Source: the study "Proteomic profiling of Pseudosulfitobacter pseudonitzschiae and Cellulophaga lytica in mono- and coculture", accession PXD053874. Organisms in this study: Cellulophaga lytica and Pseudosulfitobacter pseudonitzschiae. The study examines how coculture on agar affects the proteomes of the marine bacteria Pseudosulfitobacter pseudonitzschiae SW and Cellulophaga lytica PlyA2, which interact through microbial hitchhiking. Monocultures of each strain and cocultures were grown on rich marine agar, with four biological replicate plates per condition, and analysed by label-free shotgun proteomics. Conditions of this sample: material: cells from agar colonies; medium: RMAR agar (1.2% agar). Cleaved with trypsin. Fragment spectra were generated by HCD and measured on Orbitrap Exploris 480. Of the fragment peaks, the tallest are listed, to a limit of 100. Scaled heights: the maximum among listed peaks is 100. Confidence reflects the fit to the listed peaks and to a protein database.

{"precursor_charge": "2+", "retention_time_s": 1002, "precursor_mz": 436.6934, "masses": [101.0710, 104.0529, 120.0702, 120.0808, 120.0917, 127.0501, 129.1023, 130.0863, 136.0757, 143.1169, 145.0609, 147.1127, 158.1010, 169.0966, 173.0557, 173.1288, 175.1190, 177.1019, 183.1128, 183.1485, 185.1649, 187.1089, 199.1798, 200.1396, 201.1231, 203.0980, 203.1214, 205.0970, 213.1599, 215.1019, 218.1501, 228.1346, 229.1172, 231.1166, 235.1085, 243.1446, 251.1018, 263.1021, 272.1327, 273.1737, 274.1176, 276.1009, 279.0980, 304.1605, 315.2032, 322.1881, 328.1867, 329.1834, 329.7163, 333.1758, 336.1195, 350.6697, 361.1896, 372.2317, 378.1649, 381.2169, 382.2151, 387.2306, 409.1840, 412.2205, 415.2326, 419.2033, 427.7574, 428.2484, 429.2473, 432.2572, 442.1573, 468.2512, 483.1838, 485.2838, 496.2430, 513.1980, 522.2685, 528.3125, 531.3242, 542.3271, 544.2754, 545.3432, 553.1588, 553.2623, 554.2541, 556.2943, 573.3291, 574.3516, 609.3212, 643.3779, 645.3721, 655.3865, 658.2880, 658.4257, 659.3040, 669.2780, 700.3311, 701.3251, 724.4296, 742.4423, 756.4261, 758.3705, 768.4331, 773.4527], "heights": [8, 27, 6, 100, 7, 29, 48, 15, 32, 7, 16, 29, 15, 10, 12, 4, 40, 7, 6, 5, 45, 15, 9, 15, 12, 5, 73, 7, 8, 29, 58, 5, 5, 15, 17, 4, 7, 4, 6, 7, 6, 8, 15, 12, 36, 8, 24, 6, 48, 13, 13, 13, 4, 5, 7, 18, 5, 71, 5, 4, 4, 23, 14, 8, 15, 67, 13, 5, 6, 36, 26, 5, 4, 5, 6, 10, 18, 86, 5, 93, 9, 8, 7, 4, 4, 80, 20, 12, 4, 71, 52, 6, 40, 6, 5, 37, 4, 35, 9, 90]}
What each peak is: y1 +K (147.11), y2 +A (218.15), y3 +D (333.18), y4 +Y (496.24), y5 +G (553.26), y6 +F (700.33), y6²⁺ (350.67), b2 +GD (173.06), y1-H2O (129.10), y1-NH3 (130.09), y2-H2O (200.14), y2-NH3 (201.12), a2 (145.06), internal GYD (336.12), Imm-F (120.08), Imm-Y (136.08)
Top candidate: GDFGYDAK [99%]
Elemental formula: C39H53N9O14
Theoretical neutral mass: 871.3712 Da
Precursor mass error: +1.2 ppm
Explained intensity: 26%
Bonds covered: 6 of 7
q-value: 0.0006
Protein: Chaperonin GroEL (groEL, F0RCC5)
Residues: 474-481
Organism: Cellulophaga lytica
Precursor neutral mass: 871.372 Da
Order not shown by the fragments: G1-D2
Likely co-fragmented peptide: IVDYYAK/2 at m/z 436.23, with b2 (213.16), b3 (328.19), y3 (381.22), y4 (544.28), y5 (659.30), y6 (758.37)